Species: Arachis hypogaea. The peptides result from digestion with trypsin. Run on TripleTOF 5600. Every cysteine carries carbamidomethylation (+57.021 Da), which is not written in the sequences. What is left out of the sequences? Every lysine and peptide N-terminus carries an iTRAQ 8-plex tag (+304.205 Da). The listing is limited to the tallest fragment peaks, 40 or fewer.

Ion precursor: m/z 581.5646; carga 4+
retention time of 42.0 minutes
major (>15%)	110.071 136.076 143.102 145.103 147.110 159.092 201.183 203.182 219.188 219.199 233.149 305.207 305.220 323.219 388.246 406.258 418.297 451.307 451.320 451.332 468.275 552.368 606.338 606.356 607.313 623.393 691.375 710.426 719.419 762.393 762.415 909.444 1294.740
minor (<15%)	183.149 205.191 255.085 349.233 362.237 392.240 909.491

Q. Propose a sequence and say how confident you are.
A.
#1 TPMGAFVGNLSSFSATK	very high, 99%

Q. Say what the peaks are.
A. 406.258 (b1), 762.415 (b5), 451.320 (y1), 691.375 (b4), 552.368 (y2), 606.356 (a3), 710.426 (y4), 623.393 (y3), 909.491 (b6)

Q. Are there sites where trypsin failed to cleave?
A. No missed cleavages.

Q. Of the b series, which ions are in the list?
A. b1, b4, b5 and b6.

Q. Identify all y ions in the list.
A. y1, y2, y3 and y4.